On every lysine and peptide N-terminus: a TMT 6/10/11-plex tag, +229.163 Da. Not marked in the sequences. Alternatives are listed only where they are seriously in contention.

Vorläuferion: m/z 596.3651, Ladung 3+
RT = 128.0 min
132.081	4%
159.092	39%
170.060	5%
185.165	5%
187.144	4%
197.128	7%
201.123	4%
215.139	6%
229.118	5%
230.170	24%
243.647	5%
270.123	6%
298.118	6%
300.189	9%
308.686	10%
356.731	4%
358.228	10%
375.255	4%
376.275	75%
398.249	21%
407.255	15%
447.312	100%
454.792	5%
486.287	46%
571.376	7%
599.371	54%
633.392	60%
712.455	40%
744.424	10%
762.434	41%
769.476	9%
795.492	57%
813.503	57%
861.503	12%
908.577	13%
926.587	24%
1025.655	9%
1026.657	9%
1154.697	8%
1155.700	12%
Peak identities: 376.275 y1 | 447.312 y2 | 633.392 y3 | 762.434 y4 | 861.503 y5 | 358.228 b1 | 486.287 b2 | 599.371 b3 | 712.455 b4 | 813.503 b5 | 926.587 b6 | 1025.655 b7 | 1154.697 b8 | 308.686 y3-NH3²⁺ | 744.424 y4-H2O | 795.492 b5-H2O | 908.577 b6-H2O | 571.376 a3 | 187.144 internal LT-CO | 197.128 internal LT-H2O | 201.123 internal VE-CO | 215.139 internal LT | 229.118 internal VE | 159.092 imm. W | 230.170 cleaved tag | 1026.657 b7+i
Ranking:
1. QQLLTLVEWAK 99%
Chemical formula: C78[13C]8H141N17[15N]2O21
Precursor mass error: -1.3 ppm
Intensity explained: 87%
Taxon: Drosophila melanogaster

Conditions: The sample was sourced from Drosophila melanogaster. Conditions of this sample: run type: fraction series; strain: w1118; material: thorax (skeletal muscle), male; mixed conditions: age 1 week and 8 weeks; fraction: 14. Proteolysis: trypsin. MS instrument: Orbitrap Fusion | fragmentation: HCD.